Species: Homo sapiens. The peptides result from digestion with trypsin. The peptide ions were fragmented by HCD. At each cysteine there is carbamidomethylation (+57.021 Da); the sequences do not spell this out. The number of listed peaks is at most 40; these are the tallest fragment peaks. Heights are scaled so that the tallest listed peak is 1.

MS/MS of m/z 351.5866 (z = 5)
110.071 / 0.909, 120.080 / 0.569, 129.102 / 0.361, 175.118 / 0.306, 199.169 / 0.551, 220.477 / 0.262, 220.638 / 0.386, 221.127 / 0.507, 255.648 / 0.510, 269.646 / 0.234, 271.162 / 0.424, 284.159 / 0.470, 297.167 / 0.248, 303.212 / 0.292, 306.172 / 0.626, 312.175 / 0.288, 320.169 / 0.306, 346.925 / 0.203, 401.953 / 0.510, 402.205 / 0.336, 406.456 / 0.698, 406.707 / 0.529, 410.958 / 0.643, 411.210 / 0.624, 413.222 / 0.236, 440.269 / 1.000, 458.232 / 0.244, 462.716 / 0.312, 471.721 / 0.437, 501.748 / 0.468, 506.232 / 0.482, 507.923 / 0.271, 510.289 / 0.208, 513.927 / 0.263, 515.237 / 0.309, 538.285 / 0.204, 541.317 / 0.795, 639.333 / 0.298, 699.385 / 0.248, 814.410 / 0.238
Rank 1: LTFRPHSTDSATHRK - confident, 99%
Chemical formula: C75H120N26O23 | Monoisotopic mass: 1752.9020 Da | Precursor mass error: -3.0 ppm | Intensity explained: 38% | Bond coverage: 8 of 14 | Species: Homo sapiens | Neutral mass: 1752.897 Da
Ion assignments: 110.07 [immonium H]; 120.08 [immonium F]; 129.10 [y1-H2O]; 220.64 [y3(2+)]; 271.16 [y4(2+)]; 303.21 [y2]; 440.27 [y3]; 458.23 [y8(2+)]; 501.75 [y9(2+)]; 513.93 [y13(3+)]; 538.29 [internal FRPH]; 541.32 [y4]; 699.39 [y6]; 814.41 [y7]